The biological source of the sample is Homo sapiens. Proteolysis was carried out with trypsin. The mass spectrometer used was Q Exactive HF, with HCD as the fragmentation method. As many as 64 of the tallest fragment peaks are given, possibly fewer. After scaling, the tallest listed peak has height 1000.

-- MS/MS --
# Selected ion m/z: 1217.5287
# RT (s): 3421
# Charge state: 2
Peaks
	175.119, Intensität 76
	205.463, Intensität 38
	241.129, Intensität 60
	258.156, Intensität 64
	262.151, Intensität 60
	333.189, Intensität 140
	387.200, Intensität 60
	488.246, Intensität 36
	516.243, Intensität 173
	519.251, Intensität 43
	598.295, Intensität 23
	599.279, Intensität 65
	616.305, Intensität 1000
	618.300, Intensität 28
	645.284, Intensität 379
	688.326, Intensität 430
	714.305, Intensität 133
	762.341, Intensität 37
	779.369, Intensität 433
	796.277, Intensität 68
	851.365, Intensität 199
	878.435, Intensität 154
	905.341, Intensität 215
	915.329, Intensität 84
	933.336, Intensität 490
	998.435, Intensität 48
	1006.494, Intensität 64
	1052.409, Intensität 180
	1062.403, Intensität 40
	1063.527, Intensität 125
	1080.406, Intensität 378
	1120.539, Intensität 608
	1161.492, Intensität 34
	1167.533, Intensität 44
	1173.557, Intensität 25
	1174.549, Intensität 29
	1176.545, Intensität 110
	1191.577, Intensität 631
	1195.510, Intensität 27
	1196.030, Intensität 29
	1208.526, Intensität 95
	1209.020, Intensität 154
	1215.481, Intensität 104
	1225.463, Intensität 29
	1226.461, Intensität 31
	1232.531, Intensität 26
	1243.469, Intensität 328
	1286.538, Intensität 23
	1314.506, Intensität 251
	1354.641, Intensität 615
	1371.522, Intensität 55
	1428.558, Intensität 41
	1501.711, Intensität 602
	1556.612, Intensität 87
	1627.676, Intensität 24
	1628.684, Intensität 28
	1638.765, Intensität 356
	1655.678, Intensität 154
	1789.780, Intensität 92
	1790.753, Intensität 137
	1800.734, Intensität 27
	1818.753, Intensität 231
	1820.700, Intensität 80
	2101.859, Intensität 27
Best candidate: TREEEC(triox)HFYAGGQVYPGEASR (confidence 0.90)
Modifications: trioxidation on C6
Molecular formula: C102H148N30O38S
Calculated mass: 2433.0292 Da
Error: +5.6 ppm
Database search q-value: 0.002
Protein: Peroxiredoxin-4 (PRDX4, Q13162)
Species: Homo sapiens
Stretches of unproven order: T1-R2, G17-E18
Peak labels: 175.12: y1 | 241.13: b2-17 | 258.16: b2 | 262.15: y2 | 333.19: y3 | 387.20: b3 | 488.25: a4 | 516.24: b4 | 519.25: y5 | 598.30: y6-18 | 599.28: y6-17 | 616.31: y6 | 645.28: b5 | 762.34: y7-17 | 779.37: y7 | 796.28: b6 | 878.44: y8 | 905.34: a7 | 915.33: b7-18 | 933.34: b7 | 1006.49: y9 | 1052.41: a8 | 1062.40: b8-18 | 1063.53: y10 | 1080.41: b8 | 1120.54: y11 | 1173.56: y12-18 | 1174.55: y12-17 | 1191.58: y12 | 1208.53: precursor-18^2 | 1209.02: precursor-17^2 | 1215.48: a9 | 1225.46: b9-18 | 1226.46: b9-18 isotope | 1243.47: b9 | 1314.51: b10 | 1354.64: y13 | 1371.52: b11 | 1428.56: b12 | 1501.71: y14 | 1556.61: b13 | 1627.68: a14 | 1628.68: a14 isotope | 1638.77: y15 | 1655.68: b14 | 1790.75: a15 | 1800.73: b15-18 | 1818.75: b15 | 2101.86: b18